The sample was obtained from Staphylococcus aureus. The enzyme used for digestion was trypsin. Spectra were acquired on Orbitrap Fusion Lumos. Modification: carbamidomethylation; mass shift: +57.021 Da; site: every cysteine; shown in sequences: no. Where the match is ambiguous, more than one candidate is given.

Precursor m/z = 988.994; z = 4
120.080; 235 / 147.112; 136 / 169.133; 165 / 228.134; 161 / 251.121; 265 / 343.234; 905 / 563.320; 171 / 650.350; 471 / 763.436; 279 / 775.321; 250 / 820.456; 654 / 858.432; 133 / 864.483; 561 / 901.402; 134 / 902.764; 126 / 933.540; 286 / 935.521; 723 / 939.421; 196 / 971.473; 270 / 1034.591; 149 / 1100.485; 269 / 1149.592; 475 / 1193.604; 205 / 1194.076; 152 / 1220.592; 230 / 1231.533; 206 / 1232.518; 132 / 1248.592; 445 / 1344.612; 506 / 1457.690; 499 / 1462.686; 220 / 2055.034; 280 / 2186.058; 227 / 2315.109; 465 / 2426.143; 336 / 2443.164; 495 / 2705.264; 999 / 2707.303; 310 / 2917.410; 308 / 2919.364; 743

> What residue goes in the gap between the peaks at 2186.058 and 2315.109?
A gap of 129.051 fits glutamate (E), residue mass 129.043.

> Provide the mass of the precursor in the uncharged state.
Applying (m/z − 1.00728) × 4 yields 3951.947 Da.

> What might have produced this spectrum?
MFSTGNHPVEMLLPLHHLMEAGFDVDVATLSGYPVK
Confidence: high

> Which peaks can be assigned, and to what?
y1+	147.112
y3+	343.234
y5+	563.320
y6+	650.350
y7+	763.436
y8+	864.483
y9+	935.521
y10+	1034.591
b7+	775.321
b10+	1100.485
b11+	1231.533
b12+	1344.612
b13+	1457.690
b17++	971.473
b18+	2055.034
b19+	2186.058
b20+	2315.109
b22+	2443.164
b24+	2705.264
b26+	2919.364
b22-NH3+	2426.143
a2+	251.121
immonium F	120.080